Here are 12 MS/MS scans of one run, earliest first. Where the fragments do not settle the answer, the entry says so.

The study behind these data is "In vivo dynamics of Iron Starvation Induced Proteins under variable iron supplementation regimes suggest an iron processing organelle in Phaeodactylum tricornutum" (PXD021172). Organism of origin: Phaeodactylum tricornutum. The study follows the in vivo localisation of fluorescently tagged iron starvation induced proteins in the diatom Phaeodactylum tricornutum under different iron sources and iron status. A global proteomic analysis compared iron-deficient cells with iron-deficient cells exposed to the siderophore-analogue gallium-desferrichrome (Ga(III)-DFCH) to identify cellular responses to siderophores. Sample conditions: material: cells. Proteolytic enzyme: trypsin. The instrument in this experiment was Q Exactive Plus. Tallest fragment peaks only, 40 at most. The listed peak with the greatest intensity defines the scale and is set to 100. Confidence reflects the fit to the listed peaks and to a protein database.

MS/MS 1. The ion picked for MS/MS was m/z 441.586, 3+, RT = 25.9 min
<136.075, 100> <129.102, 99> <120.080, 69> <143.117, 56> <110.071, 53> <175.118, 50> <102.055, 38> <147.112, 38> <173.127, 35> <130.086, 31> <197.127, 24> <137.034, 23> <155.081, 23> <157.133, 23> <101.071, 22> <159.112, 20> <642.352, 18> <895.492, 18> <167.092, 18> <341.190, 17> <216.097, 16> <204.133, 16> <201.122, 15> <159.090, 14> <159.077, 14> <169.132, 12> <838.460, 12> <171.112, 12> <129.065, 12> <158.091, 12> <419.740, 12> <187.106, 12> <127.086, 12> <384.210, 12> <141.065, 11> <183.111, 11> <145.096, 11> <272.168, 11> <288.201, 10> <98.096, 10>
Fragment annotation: 110.071 imm H, 129.102 y1-H2O+, 130.086 y1-NH3+, 147.112 y1+, 159.112 a2+, 187.106 b2+, 216.097 internal SGA, 341.190 y2+, 419.740 y7++, 642.352 y5+, 895.492 y8+
Best candidate: VSGAIGPVTSLH[Carbamidomethyl]K (fair)
Precursor neutral mass: 1321.736 Da

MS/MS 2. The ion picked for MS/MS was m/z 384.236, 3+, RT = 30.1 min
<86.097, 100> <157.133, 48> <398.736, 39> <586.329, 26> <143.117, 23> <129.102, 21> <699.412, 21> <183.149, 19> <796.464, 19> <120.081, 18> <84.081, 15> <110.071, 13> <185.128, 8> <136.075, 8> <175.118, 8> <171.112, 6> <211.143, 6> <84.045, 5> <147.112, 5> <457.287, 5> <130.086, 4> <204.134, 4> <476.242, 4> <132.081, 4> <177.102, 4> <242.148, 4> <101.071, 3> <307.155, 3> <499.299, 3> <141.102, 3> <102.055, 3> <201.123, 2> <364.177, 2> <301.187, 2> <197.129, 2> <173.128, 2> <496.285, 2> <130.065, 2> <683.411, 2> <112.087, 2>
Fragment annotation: none made
Best candidate: no confident match
Precursor neutral mass: 1149.686 Da

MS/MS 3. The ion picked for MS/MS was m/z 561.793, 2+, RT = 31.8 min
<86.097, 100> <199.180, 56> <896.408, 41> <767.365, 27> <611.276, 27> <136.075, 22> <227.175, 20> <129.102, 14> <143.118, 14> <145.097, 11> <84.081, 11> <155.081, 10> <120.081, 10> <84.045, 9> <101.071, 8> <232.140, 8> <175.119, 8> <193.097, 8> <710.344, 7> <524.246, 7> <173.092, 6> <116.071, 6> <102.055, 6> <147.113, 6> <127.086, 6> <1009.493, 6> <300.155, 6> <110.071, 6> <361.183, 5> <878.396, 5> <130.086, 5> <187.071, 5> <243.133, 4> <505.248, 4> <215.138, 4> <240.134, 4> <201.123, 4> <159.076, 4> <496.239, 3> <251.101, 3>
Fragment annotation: 84.045 imm E-H2O, 86.097 imm L/I, 102.055 imm E, 136.075 imm Y, 159.076 internal EG-CO, 175.119 y1+, 187.071 internal EG, 199.180 a2+, 215.138 internal LE-CO, 227.175 b2+, 243.133 internal LE, 251.101 internal SY, 300.155 internal LEG, 361.183 y2+, 505.248 y8++, 524.246 y3+, 611.276 y4+, 710.344 y5+, 767.365 y6+, 878.396 y7-H2O+, 896.408 y7+, 1009.493 y8+
Best candidate: LLEGVSYE[Carbamidomethyl]R (fair)
Precursor neutral mass: 1121.571 Da

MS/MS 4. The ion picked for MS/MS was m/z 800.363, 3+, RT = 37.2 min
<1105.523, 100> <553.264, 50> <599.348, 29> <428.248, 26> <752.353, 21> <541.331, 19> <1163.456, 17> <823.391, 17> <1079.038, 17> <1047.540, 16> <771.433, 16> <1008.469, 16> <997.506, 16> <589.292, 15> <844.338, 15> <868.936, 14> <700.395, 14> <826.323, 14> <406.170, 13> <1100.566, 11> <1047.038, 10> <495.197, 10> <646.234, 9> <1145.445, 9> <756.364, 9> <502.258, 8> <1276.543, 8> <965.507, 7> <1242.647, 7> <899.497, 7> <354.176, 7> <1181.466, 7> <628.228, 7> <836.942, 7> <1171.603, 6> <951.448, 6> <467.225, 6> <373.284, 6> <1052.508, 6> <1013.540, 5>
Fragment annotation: 354.176 internal PGQA, 467.225 y10-H2O++, 502.258 y6+, 553.264 y12++, 589.292 y7+, 628.228 b9-H2O+, 646.234 b9+, 752.353 y8+, 823.391 y9+, 826.323 b11-H2O+, 844.338 b11+, 951.448 y10+, 1008.469 y11+, 1105.523 y12+, 1163.456 b14-H2O+, 1181.466 b14+, 1276.543 b15-H2O+
Best candidate: ASN[Deamidated]GGGGGSPTYSSLPGQAYSGSGPGK (fair)
Precursor neutral mass: 2398.067 Da

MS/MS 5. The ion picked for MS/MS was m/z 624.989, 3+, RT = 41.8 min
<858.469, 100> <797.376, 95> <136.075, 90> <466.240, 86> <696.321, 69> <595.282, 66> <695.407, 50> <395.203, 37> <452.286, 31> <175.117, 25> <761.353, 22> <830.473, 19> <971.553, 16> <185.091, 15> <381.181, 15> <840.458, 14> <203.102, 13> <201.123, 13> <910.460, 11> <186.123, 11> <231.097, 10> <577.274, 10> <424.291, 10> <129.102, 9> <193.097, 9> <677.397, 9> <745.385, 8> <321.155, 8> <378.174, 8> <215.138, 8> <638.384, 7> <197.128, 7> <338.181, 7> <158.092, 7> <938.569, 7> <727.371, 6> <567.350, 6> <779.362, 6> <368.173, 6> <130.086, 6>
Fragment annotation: 136.075 imm Y, 158.092 y1-NH3+, 175.117 y1+, 185.091 internal TT-H2O, 197.128 internal LT-H2O, 203.102 internal TT, 215.138 internal LT, 231.097 internal TE, 321.155 y2-NH3+, 338.181 y2+, 378.174 y3-NH3+, 395.203 y3+, 466.240 y4+, 577.274 y5-H2O+, 595.282 y5+, 779.362 y7-H2O+, 797.376 y7+, 910.460 y8+
Best candidate: [Carbamidomethyl]-IAM[Oxidation]LAVAGYLTTEAGYR (tentative)
Precursor neutral mass: 1871.945 Da

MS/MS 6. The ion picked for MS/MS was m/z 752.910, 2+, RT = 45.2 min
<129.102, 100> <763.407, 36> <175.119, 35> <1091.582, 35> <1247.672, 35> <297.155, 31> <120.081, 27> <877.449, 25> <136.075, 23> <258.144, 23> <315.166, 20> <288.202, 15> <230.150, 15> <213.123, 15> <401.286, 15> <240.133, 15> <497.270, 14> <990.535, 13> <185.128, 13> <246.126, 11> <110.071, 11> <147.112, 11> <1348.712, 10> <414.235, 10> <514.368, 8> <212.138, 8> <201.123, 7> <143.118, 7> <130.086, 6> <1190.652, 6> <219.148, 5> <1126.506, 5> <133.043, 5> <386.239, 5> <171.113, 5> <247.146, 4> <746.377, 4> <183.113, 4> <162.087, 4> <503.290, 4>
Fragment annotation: 129.102 a1+, 136.075 imm Y, 175.119 y1+, 183.113 internal VT-H2O, 201.123 internal VT, 230.150 a2+, 240.133 b2-H2O+, 258.144 b2+, 297.155 b3-H2O+, 315.166 b3+, 386.239 a4+, 414.235 b4+, 497.270 b5-H2O+, 503.290 y4+, 746.377 y6-NH3+, 763.407 y6+, 877.449 y7+, 990.535 y8+, 1091.582 y9+, 1190.652 y10+, 1247.672 y11+, 1348.712 y12+
Best candidate: [Carbamidomethyl]-VTGVTLNPYQVTR (good)
Chemical formula: C66H109N19O21
Precursor neutral mass: 1503.805 Da
Stretches of unproven order: P8-Y9, Q10-T12

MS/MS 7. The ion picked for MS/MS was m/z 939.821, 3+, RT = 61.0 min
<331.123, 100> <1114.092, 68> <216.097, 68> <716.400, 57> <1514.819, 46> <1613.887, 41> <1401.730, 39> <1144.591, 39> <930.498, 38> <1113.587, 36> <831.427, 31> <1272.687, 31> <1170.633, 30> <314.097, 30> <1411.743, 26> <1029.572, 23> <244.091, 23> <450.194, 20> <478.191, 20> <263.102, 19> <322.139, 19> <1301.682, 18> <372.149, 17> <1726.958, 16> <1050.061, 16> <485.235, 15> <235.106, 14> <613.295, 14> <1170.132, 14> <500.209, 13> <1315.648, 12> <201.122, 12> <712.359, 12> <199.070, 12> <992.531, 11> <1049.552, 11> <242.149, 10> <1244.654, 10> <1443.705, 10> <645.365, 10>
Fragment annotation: 199.070 b2-NH3+, 216.097 b2+, 235.106 internal DF-CO, 242.149 internal QI, 244.091 internal QD, 263.102 internal DF, 314.097 b3-NH3+, 331.123 b3+, 372.149 internal DQQ, 450.194 a4+, 478.191 b4+, 485.235 internal DQQI, 645.365 y5+, 716.400 y6+, 831.427 y7+, 930.498 y8+, 1029.572 y9+, 1049.552 y18++, 1050.061 y18++ isotope, 1113.587 y20++, 1114.092 y20++ isotope, 1144.591 y10+, 1170.132 y21++, 1170.633 y21++ isotope, 1272.687 y11+, 1401.730 y12+, 1514.819 y13+, 1613.887 y14+, 1726.958 y15+
Best candidate: SQDFLGADQQIVIEKDVVDAQTIQR with an M+1 precursor (firm)
Chemical formula: C121H198N34O43
Precursor neutral mass: 2816.441 Da (M+1 peak)
Stretches of unproven order: S1-Q2, G6-A7, D8-Q10, Q21-R25

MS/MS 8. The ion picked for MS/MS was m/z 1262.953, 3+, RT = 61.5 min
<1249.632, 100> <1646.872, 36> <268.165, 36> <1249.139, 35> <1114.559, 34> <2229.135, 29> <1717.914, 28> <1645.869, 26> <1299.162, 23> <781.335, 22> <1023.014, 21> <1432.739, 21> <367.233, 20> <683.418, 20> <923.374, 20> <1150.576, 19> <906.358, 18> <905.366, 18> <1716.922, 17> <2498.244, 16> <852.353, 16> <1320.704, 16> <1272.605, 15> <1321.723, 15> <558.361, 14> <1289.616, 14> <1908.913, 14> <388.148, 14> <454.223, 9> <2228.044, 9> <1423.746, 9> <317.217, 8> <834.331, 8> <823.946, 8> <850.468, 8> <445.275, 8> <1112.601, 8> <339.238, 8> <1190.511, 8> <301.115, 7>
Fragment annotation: 268.165 internal PAV, 317.217 y3+, 367.233 internal PAVV, 388.148 internal TGND, 445.275 y4+, 558.361 y5+, 834.331 b8-H2O+, 850.468 y7+, 852.353 b8+, 905.366 b9-H2O+, 906.358 b9-NH3+, 923.374 b9+, 1114.559 y21++, 1190.511 b12+, 1249.139 y24++, 1249.632 y24++ isotope, 1289.616 b13+, 1320.704 y12+, 1423.746 y28-NH3++, 1645.869 y15+, 1646.872 y15+ isotope, 1716.922 y16+, 1717.914 y16+ isotope
Best candidate: YATGNDTEAPAVVPTAPSPDDAPEVAAAKEYELQLGK with an M+1 precursor (good)
Chemical formula: C166H257N41O60
Precursor neutral mass: 3785.837 Da (M+1 peak)
Stretches of unproven order: Y1-E8, P10-V12, P14-A16, P17-D21, P23-V25, A26-E30, Y31-E32, L35-K37

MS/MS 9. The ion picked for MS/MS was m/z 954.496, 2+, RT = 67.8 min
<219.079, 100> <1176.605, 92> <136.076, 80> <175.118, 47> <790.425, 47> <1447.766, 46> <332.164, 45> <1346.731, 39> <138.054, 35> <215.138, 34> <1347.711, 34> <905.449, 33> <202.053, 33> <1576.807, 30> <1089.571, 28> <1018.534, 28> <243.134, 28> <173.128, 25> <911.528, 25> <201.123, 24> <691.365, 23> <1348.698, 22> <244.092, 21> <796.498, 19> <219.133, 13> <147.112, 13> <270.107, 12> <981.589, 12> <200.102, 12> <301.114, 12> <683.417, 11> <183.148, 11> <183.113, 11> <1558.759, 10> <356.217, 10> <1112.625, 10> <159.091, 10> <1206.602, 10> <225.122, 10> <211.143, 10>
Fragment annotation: 173.128 internal IS-CO, 175.118 y1+, 183.113 internal IS-H2O, 201.123 internal IS, 219.079 b2+, 332.164 b3+, 691.365 y6+, 790.425 y7+, 905.449 y8+, 1018.534 y9+, 1089.571 y10+, 1176.605 y11+, 1447.766 y14+
Best candidate: AM[Oxidation]IQTGISAIDVMNSIAR with an M+1 precursor (firm)
Chemical formula: C79H139N23O27S2
Precursor neutral mass: 1906.977 Da (M+1 peak)
Stretches of unproven order: A1-M2, T5-I7, M13-A17

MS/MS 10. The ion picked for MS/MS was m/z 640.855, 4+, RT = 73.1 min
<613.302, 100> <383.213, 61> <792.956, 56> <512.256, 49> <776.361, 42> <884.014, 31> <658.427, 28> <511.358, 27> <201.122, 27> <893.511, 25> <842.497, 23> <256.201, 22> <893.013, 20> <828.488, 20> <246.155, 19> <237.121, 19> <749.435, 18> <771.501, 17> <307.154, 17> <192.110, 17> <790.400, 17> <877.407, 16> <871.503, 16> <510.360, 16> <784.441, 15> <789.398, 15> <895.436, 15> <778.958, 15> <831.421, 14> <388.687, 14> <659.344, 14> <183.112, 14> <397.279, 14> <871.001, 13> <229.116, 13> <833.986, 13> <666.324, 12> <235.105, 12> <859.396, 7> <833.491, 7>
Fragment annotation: 183.112 internal VT-H2O, 192.110 y3++, 201.122 internal VT, 246.155 y2+, 256.201 internal LK[Methyl], 307.154 y5++, 383.213 y3+, 388.687 y6++, 511.358 b5+, 512.256 y4+, 613.302 y5+, 658.427 b6+, 749.435 b13++, 771.501 b7+, 776.361 y6+, 784.441 b14-NH3++, 792.956 b14++, 833.491 b15-H2O++, 833.986 b15-NH3++, 842.497 b15++, 859.396 y7-H2O+, 877.407 y7+, 884.014 b16-H2O++, 893.013 b16++, 893.511 b16++ isotope, 895.436 y15++
Best candidate: GVLK[Methyl]VFLENVIRDSVTYTEHAR (good)
Chemical formula: C115H186N32O34
Precursor neutral mass: 2559.391 Da
Stretches of unproven order: G1-V5, E8-D13, A21-R22

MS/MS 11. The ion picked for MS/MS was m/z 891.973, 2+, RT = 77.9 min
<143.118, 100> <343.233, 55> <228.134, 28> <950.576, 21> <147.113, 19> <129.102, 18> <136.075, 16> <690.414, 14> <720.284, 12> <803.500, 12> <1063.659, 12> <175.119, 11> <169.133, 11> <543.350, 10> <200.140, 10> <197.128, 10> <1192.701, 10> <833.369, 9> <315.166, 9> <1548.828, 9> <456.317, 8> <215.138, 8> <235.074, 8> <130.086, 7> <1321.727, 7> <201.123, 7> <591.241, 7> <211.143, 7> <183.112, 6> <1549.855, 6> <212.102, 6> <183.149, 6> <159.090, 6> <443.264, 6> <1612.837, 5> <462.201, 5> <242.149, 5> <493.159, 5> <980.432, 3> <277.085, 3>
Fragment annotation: 129.102 y1-H2O+, 130.086 y1-NH3+, 143.118 a1+, 147.113 y1+, 169.133 internal PV-CO, 183.112 internal SL-H2O, 183.149 internal LP-CO, 197.128 internal PV, 200.140 a2+, 201.123 internal SL, 211.143 internal LP, 228.134 b2+, 235.074 internal SM[Oxidation], 277.085 internal M[Oxidation]E, 315.166 b3+, 343.233 y3+, 456.317 y4+, 462.201 b4+, 493.159 internal SM[Oxidation]EE, 543.350 y5+, 591.241 b5+, 690.414 y6+, 720.284 b6+, 803.500 y7+, 833.369 b7+, 950.576 y8+, 980.432 b8+, 1063.659 y9+, 1192.701 y10+, 1321.727 y11+, 1548.828 y14-CH4SO+, 1612.837 y14+
Best candidate: [Carbamidomethyl]-IGSM[Oxidation]EEIFLFSLPVK (good)
Chemical formula: C83H131N17O24S
Precursor neutral mass: 1781.931 Da
Stretches of unproven order: P13-V14

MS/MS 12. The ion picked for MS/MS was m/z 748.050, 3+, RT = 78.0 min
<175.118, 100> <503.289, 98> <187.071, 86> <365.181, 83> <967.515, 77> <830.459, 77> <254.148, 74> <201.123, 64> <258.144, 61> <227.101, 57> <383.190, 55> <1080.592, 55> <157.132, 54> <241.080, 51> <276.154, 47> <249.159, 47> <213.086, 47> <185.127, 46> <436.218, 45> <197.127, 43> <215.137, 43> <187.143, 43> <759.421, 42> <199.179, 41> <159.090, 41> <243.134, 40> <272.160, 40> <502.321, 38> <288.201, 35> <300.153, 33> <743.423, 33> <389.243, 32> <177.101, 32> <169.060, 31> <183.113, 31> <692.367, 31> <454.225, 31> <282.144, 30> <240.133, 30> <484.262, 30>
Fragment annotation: 169.060 b2-H2O+, 187.071 b2+, 258.144 y2-H2O+, 272.160 a3+, 276.154 y2+, 282.144 b3-H2O+, 300.153 b3+, 383.190 b4-H2O+, 454.225 b5-H2O+, 484.262 y9++, 502.321 y4+, 759.421 y7+, 830.459 y8+, 967.515 y9+, 1080.592 y10+
Best candidate: EGLTAM[Oxidation]QTEAIIHAAADLIEK with an M+1 precursor (fair); alternatively EGLTAM[Oxidation]Q[Deamidated]TEAIIHAAADLIEK (speculative)
A deamidated peptide is hard to tell from a heavier isotope of the unmodified one.
Precursor neutral mass: 2241.128 Da (M+1 peak)